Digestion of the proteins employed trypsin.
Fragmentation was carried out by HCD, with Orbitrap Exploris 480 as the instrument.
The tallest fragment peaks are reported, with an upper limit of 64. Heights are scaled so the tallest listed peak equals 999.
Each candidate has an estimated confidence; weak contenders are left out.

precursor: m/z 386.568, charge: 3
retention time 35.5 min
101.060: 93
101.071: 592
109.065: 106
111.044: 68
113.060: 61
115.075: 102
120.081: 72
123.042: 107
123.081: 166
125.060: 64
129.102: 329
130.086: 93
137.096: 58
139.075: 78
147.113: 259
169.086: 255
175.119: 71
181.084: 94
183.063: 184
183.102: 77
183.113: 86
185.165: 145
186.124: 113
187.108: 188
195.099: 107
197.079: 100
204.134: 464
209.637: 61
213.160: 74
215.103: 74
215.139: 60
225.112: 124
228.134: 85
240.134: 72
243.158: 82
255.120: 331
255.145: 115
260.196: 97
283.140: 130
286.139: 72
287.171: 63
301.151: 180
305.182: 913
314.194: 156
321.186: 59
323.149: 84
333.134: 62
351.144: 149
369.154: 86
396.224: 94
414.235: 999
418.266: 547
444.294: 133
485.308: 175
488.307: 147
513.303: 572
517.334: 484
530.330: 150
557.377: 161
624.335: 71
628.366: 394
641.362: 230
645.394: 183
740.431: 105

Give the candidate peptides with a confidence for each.
* KGDLVQVITGK, almost certain

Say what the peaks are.
101.071 Q immonium, 129.102 y1-H2O, 130.086 y1-NH3, 147.113 y1, 185.165 internal-LV-CO, 186.124 b2, 187.108 y2-NH3, 204.134 y2, 209.637 y4^2+, 213.160 internal-LV, 215.139 internal-IT, 228.134 internal-VQ, 283.140 b3-H2O, 286.139 internal-GDL, 287.171 y3-H2O, 301.151 b3, 305.182 y3, 314.194 y6-H2O^2+, 321.186 b6^2+, 396.224 b4-H2O, 414.235 b4, 418.266 y4, 485.308 a5, 513.303 b5, 517.334 y5, 624.335 b6-NH3, 628.366 y6-NH3, 641.362 b6, 645.394 y6, 740.431 b7

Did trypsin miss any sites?
Cleavage was missed after K1, for a total of 1.

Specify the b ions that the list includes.
b2, b3, b4, b5, b6 and b7.

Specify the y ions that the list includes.
y1, y2, y3, y4, y5 and y6.

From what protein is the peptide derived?
Large ribosomal subunit protein uL24 (rplX, A0A2A2UI82, Streptomyces albidoflavus), residues 5 to 15 (not unique: other genes encoding it, 1).